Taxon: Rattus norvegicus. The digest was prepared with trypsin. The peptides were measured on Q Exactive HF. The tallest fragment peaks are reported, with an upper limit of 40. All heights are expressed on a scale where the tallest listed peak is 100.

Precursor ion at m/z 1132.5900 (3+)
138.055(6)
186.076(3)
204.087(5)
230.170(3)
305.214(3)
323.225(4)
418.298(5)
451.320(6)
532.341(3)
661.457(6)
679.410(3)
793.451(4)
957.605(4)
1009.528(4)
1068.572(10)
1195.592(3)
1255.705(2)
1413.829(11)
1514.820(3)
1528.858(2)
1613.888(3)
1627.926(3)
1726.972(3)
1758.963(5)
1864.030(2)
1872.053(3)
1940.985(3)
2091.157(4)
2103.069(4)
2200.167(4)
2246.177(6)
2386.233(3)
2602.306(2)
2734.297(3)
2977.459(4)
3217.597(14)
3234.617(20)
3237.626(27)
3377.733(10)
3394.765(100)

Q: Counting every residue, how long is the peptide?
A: A total of 24 residues.

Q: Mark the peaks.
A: [(305.21, "intact tag"), (418.30, "b1"), (451.32, "y1"), (532.34, "b2"), (661.46, "y3"), (679.41, "b3"), (793.45, "b4"), (957.61, "y6"), (1009.53, "b6"), (1195.59, "b8"), (1413.83, "y9"), (1528.86, "y10"), (1627.93, "y11"), (1758.96, "y12"), (1872.05, "y13")]

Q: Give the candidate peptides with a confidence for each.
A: [TMTpro]-LNFNSEGEAEELMVDNWRPAQPLK[TMTpro]
Probability correct: 0.99

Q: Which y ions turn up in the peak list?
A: y1, y3, y6, y9, y10, y11, y12 and y13.

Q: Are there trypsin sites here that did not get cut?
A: There are none.

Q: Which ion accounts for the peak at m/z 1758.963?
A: The identity of the m/z 1758.963 peak is y12: the last 12 residues (MVDNWRPAQPLK), charge 1+.

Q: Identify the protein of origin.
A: Carbonic anhydrase 2 (Ca2, P27139), residues 228 to 251.